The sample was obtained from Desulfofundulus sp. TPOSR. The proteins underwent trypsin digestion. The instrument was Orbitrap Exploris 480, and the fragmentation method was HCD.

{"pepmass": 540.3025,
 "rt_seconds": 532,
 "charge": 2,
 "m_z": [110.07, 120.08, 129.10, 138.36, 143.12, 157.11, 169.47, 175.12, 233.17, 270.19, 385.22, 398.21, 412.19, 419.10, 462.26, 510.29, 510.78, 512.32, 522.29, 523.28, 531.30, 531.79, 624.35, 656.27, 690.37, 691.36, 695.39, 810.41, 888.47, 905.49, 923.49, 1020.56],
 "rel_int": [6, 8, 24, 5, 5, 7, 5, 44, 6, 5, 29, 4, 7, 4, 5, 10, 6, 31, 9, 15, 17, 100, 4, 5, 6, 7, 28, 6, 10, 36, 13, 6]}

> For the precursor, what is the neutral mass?
Evaluating 2 × (m/z − 1.00728) gives 1078.590 Da.

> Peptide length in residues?
9 residues long.

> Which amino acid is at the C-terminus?
R, that is, arginine.

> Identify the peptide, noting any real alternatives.
1. RLDAYASKR [99%]

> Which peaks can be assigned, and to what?
parent-NH3^2 (531.79) | y1 (175.12) | b8 (905.49) | b3 (385.22) | y6 (695.39) | parent-H2O^2 (531.30) | y8 (923.49) | b8-NH3 (888.47) | y1-H2O (157.11) | b6 (690.37) | y7 (810.41) | b2 (270.19) | y5 (624.35)

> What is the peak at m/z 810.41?
The annotation at m/z 810.41 is y7, which stands for the last 7 residues (DAYASKR), charge 1+.

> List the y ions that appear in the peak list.
y1, y5, y6, y7 and y8.

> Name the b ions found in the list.
b2, b3, b6 and b8.